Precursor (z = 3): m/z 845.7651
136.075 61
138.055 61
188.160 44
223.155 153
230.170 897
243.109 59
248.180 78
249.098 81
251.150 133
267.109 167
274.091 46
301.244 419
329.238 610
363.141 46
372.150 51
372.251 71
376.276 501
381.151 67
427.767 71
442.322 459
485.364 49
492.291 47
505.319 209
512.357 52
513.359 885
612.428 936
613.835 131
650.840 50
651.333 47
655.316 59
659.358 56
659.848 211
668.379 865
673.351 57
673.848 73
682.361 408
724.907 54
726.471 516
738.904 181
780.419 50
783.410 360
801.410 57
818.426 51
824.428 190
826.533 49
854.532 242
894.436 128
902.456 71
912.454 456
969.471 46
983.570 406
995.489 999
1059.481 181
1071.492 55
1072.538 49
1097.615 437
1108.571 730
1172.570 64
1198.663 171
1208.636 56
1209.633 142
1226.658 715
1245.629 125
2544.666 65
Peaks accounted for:
- 376.276: y1
- 505.319: y2
- 668.379: y3
- 783.410: y4
- 912.454: y5
- 1059.481: y6
- 1172.570: y7
- 655.316: y8 2+
- 329.238: b1
- 442.322: b2
- 513.359: b3
- 612.428: b4
- 726.471: b5
- 854.532: b6
- 983.570: b7
- 1097.615: b8
- 1226.658: b9
- 682.361: b10 2+
- 738.904: b11 2+
- 894.436: y5-H2O
- 995.489: y6-CH4SO
- 1108.571: y7-CH4SO
- 1245.629: y8-CH4SO
- 1209.633: b9-NH3
- 673.351: b10-H2O 2+
- 673.848: b10-NH3 2+
- 301.244: a1
- 485.364: a3
- 826.533: a6
- 1198.663: a9
- 824.428: prec-CH4SO 3+
- 223.155: internal-HL-CO
- 243.109: internal-NQ
- 249.098: internal-EH-H2O
- 251.150: internal-HL
- 267.109: internal-EH
- 363.141: internal-NEH-H2O
- 372.150: internal-NQE
- 381.151: internal-NEH
- 136.075: Imm-Y
- 230.170: cleaved tag
Assignment: [TMT6plex]-VLAVNQENEHLM[Oxidation]EDYEK[TMT6plex]
How sure: 0.99
Other possibilities: none close
Mods: a TMT 6/10/11-plex tag on the N-terminus, oxidation on M12 and a TMT 6/10/11-plex tag on K17; Chemical formula: C104[13C]8H177N25[15N]2O37S; Mass error: +0.2 ppm; Matched intensity: 90%; Cleavages seen: 16 of 16; From protein: Alpha-actinin-4 (ACTN4, O43707); Residues: 284-300; Taxon: Homo sapiens; Stretches of unproven order: none

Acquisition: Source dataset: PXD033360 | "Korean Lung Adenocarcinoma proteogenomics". The biological material was derived from Homo sapiens. Peptides were produced with trypsin as the protease. Fragmentation: HCD; instrument: Q Exactive.